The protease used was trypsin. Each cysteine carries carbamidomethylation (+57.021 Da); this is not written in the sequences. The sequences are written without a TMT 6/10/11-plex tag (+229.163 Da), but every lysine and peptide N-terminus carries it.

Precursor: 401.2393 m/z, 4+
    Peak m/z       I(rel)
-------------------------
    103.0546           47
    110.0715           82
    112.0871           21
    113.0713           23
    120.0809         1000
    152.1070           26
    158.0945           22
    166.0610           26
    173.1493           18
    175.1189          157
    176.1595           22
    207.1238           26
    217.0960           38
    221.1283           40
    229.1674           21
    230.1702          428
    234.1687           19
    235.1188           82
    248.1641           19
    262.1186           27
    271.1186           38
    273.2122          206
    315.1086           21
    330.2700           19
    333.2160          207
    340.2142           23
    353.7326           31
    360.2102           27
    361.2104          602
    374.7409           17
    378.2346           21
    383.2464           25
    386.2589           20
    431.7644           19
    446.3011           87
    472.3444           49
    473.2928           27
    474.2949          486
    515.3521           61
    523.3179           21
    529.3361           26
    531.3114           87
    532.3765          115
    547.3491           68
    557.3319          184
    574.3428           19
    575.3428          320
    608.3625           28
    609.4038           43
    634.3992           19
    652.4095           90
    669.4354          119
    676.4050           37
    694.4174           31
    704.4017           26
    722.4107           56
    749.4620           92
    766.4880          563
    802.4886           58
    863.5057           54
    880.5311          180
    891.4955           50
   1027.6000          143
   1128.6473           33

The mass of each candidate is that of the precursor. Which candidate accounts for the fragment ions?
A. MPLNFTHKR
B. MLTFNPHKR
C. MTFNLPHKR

Selected: B, MLTFNPHKR. b and y ions that find a matching peak: 4 for A, 11 for B and 5 for C.

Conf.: almost certain
Interpreted peaks: 120.08 is imm(F); 361.21 is b1; 766.49 is y4; 474.29 is b2; 230.17 is whole tag; 575.34 is b3; 333.22 is a1; 557.33 is b3-H2O; 880.53 is y5; 175.12 is y1; 1027.60 is y6; 669.44 is y3; 532.38 is y2; 749.46 is y4-NH3; 652.41 is y3-NH3; 446.30 is a2; 110.07 is imm(H); 235.12 is int(PH); 547.35 is a3; 515.35 is y2-NH3; 722.41 is b4; 863.51 is y5-NH3; 1128.65 is y7; 694.42 is a4; 262.12 is int(FN); 207.12 is int(PH-CO); 704.40 is b4-H2O; 158.09 is y1-NH3; 112.09 is imm(R-NH3)